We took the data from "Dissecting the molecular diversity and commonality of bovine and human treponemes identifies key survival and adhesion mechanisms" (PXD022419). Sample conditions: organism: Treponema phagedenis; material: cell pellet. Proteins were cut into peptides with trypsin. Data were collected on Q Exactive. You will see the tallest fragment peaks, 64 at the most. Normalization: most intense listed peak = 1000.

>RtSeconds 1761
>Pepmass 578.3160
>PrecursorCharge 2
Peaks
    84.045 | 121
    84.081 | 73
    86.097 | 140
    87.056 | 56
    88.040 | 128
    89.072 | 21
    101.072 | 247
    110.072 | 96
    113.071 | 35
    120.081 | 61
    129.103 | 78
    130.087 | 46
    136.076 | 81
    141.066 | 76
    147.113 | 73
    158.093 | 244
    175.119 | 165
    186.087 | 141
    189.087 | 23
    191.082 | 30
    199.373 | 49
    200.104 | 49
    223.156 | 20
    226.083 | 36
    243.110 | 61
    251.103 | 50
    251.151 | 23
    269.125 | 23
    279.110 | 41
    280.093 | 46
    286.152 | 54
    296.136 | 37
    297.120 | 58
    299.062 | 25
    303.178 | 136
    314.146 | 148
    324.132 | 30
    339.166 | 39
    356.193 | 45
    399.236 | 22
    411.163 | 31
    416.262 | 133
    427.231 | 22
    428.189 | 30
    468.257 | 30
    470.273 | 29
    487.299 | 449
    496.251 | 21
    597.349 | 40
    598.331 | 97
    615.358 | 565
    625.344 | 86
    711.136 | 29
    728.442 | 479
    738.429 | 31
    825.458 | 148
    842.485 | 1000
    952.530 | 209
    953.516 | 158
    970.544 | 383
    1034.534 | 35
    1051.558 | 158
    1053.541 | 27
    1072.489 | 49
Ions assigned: {"immonium Q-NH3": 84.05, "immonium L/I": 86.10, "a1": 87.06, "immonium Q": 101.07, "a2": 158.09, "y1": 175.12, "b2": 186.09, "AQ internal": 200.10, "QN internal": 243.11, "a3": 286.15, "b3-H2O": 296.14, "b3-NH3": 297.12, "y2": 303.18, "b3": 314.15, "QNL internal": 356.19, "y3-NH3": 399.24, "b4-NH3": 411.16, "y3": 416.26, "AQNL internal": 427.23, "b4": 428.19, "y4-NH3": 470.27, "y4": 487.30, "y5-NH3": 598.33, "y5": 615.36, "y6": 728.44, "y7-NH3": 825.46, "y7": 842.49, "y8-NH3": 953.52, "y8": 970.54}
Match: NAQNLQALQR (prob. 99%)
Molecular formula: C47H82N18O16
Mass error: +1.6 ppm
Matched intensity: 73%
Bonds covered: 8 of 9
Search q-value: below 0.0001
Precursor neutral mass: 1154.617 Da
Residues whose order the peaks leave open: N1-A2